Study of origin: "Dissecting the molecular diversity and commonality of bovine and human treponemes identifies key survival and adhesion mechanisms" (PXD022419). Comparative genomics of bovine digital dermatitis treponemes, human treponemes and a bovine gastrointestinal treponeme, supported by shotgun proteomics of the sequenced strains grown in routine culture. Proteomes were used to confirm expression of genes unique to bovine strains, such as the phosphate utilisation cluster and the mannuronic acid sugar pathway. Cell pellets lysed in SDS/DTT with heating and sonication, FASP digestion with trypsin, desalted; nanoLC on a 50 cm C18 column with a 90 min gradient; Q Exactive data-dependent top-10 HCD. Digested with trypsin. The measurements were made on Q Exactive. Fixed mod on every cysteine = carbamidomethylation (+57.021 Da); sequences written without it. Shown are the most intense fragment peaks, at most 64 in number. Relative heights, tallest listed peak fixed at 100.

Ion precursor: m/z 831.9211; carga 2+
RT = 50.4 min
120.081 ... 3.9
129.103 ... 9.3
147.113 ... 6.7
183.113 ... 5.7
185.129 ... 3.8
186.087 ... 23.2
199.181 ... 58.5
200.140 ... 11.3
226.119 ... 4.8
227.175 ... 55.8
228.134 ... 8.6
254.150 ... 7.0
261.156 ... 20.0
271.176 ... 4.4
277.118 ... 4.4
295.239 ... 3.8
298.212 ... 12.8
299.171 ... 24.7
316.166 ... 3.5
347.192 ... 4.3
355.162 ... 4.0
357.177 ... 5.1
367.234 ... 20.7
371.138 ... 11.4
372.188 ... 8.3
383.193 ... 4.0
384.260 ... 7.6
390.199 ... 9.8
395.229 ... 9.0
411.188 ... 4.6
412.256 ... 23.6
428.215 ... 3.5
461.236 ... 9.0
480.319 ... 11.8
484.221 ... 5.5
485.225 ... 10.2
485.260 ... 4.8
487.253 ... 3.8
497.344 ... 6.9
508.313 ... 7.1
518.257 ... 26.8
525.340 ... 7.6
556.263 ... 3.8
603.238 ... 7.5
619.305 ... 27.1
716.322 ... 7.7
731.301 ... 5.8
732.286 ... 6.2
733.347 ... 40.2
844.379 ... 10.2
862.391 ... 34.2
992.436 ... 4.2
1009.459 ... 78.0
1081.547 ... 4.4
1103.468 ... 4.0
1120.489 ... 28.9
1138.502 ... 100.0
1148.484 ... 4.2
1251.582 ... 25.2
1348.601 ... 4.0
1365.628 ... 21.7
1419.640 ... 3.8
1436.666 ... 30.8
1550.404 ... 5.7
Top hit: LLANIEFENTGAENK (0.99)
Error: +1.0 ppm
Matched intensity: 83%
From protein: Beta-galactosidase (lacZ, A0A0B7GXG2)
Protein positions: 183-197
Precursor neutral mass: 1661.828 Da
Peaks accounted for:
- 147.113: y1
- 261.156: y2
- 390.199: y3
- 461.236: y4
- 518.257: y5
- 619.305: y6
- 733.347: y7
- 862.391: y8
- 1009.459: y9
- 1138.502: y10
- 1251.582: y11
- 1365.628: y12
- 1436.666: y13
- 227.175: b2
- 298.212: b3
- 412.256: b4
- 525.340: b5
- 129.103: y1-H2O
- 372.188: y3-H2O
- 716.322: y7-NH3
- 844.379: y8-H2O
- 992.436: y9-NH3
- 1120.489: y10-H2O
- 1348.601: y12-NH3
- 1419.640: y13-NH3
- 395.229: b4-NH3
- 508.313: b5-NH3
- 199.181: a2
- 384.260: a4
- 497.344: a5
- 185.129: int(LA)
- 186.087: int(AN)
- 200.140: int(NI-CO)
- 228.134: int(NI)
- 277.118: int(EF)
- 299.171: int(LAN)
- 357.177: int(NIE)
- 428.215: int(ANIE)
- 120.081: imm. F